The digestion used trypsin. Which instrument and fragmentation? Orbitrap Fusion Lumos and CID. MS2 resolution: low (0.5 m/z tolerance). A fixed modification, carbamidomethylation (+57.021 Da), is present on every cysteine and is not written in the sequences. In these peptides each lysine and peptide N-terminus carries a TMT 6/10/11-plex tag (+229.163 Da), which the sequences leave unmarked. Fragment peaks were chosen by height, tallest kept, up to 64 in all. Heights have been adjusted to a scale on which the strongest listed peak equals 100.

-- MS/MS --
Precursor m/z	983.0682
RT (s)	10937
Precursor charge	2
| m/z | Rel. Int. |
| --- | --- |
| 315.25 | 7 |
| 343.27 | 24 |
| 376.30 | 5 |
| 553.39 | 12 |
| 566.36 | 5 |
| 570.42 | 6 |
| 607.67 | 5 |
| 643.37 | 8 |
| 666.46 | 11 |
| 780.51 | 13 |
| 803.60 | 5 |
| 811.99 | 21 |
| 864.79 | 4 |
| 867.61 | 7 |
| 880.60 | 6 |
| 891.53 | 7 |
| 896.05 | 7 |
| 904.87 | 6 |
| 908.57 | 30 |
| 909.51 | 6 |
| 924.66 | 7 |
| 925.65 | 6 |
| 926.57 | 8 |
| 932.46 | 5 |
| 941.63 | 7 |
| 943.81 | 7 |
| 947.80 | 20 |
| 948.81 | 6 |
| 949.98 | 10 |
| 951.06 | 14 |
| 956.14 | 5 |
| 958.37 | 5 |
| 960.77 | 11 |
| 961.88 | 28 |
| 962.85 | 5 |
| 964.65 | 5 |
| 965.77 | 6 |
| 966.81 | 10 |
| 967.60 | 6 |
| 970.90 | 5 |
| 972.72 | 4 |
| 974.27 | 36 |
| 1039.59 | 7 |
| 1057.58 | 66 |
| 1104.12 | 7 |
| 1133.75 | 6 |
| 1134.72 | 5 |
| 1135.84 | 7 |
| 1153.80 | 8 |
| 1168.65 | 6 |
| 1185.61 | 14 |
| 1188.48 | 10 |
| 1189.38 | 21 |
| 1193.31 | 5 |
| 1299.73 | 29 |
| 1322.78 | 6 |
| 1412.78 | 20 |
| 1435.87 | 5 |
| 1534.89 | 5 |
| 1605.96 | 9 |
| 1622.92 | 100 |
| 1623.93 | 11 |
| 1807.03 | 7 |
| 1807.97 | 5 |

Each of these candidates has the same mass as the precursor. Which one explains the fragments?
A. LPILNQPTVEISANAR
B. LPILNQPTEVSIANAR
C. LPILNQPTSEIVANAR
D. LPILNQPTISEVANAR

LPILNQPTSEIVANAR, listed as C.

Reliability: 99%
Annotated peaks: 643.37 is y6, 1057.58 is y10, 1185.61 is y11 +Q, 1299.73 is y12 +N, 1412.78 is y13 +L, 1622.92 is y15 +PI, 811.99 is y15^2, 343.27 is b1 +L, 553.39 is b3 +PI, 666.46 is b4 +L, 780.51 is b5 +N, 908.57 is b6 +Q, 1322.78 is b10, 1435.87 is b11 +I, 1534.89 is b12 +V, 1605.96 is b13 +A, 1039.59 is y10-18, 1168.65 is y11-17, 891.53 is b6-17, 315.25 is a1, 880.60 is a6, 974.27 is parent-18^2, 909.51 is b6+i, 1623.93 is y15+i